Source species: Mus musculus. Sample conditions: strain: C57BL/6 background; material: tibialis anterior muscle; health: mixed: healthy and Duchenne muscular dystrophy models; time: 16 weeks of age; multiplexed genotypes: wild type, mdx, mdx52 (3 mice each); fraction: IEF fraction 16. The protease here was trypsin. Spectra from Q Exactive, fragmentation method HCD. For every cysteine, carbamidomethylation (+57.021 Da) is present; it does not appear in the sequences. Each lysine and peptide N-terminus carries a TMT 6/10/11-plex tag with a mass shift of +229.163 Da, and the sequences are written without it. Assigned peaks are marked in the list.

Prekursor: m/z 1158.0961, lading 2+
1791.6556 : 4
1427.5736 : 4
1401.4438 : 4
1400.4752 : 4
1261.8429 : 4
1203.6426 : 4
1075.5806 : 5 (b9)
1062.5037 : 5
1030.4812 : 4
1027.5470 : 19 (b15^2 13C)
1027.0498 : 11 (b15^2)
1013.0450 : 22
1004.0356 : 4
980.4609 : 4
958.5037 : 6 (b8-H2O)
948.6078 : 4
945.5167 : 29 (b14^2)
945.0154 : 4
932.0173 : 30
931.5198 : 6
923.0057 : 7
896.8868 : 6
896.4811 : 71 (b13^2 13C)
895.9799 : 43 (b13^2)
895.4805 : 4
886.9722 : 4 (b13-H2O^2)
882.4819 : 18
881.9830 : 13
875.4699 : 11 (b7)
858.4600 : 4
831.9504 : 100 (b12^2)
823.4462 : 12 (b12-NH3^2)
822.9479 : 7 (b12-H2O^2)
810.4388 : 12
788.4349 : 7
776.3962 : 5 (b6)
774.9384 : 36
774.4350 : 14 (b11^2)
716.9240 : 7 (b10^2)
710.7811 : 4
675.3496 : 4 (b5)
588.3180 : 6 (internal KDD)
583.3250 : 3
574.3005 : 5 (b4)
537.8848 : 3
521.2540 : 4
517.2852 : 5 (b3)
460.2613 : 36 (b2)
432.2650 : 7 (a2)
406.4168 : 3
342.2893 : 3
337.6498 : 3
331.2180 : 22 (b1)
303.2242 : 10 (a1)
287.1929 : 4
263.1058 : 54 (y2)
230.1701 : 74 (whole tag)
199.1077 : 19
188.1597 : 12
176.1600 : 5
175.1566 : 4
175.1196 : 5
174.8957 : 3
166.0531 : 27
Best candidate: TEGGTTVTVKDDQVYP[Oxidation]M
Confidence: 65%
Other possibilities: TEGGTTVTVKDDQVYPM[Oxidation], probability 35%